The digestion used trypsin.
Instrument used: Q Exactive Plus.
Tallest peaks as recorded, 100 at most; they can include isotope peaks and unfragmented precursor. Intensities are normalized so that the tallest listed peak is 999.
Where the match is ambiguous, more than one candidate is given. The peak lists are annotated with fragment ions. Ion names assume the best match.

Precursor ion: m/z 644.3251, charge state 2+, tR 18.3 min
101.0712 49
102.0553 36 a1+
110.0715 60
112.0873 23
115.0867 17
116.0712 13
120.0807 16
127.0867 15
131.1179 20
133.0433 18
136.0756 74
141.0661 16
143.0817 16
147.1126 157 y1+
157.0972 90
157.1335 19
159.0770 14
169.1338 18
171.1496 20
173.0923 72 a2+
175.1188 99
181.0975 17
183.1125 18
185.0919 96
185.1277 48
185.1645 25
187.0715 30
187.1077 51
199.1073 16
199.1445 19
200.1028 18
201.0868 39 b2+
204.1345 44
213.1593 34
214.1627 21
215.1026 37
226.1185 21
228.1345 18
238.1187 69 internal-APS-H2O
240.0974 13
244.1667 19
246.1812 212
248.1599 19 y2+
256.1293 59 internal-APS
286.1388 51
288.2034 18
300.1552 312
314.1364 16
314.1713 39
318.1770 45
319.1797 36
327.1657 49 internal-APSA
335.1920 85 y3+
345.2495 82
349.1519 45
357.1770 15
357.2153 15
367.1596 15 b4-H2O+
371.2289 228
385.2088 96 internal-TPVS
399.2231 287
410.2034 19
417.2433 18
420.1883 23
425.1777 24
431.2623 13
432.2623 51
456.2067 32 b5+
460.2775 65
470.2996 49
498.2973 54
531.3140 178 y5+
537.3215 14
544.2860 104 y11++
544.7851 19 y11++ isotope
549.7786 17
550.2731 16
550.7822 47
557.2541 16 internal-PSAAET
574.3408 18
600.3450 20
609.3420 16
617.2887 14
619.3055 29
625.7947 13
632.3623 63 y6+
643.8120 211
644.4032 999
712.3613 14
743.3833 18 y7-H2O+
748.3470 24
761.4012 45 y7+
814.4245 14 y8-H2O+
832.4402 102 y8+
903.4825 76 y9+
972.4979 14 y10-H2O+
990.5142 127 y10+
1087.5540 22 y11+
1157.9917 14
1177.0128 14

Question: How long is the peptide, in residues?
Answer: Its length is 13 residues.

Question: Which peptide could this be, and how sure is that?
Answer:
1) EAPSAAETPVSTK (99%)